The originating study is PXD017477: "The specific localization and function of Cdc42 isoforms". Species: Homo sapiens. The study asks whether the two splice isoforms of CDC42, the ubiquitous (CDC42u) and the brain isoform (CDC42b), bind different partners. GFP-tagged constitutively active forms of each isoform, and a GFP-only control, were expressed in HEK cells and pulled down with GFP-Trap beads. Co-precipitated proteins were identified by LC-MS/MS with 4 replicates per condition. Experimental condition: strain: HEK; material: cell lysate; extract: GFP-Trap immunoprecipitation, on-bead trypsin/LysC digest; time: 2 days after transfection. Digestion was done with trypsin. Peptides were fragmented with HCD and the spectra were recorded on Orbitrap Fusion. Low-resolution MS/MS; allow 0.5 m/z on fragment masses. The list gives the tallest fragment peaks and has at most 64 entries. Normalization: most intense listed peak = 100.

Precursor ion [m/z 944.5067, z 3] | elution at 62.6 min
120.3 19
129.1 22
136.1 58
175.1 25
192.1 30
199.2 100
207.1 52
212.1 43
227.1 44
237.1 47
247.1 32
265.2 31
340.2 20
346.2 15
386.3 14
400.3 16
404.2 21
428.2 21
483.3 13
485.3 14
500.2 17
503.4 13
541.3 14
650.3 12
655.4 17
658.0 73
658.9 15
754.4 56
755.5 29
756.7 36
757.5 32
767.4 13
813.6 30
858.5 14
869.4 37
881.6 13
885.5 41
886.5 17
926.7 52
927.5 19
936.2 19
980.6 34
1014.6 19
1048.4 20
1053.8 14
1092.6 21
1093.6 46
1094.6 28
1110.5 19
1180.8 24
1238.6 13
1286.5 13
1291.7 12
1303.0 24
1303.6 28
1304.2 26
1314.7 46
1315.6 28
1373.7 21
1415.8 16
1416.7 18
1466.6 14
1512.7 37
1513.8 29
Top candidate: IIPDSKINVPELPTPDEDNKLEVQK
Match confidence: probable
Elemental formula: C125H207N31O43; Calculated monoisotopic mass: 2830.4964 Da; Precursor error: +0.7 ppm; Backbone bonds with an ion: 10 of 24; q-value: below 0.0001; From protein: Centromere/kinetochore protein zw10 homolog (ZW10, O43264); Residues: 425-449; Species: Homo sapiens; Order not shown by the fragments: P3-I7, P10-E11, P15-D18, N19-L21, E22-K25
Explained peaks: {"503.4": "y4", "858.5": "y7", "1314.7": "y11", "658.0": "y11²⁺", "1415.8": "y12", "1512.7": "y13", "756.7": "y13²⁺", "813.6": "y14²⁺", "926.7": "y16²⁺", "1303.6": "y23²⁺", "869.4": "y23³⁺", "227.1": "b2", "767.4": "b7", "881.6": "b8", "980.6": "b9", "1416.7": "b13", "129.1": "y1-H2O", "485.3": "y4-H2O", "199.2": "a2", "1315.6": "y11 iso1", "1513.8": "y13 iso1"}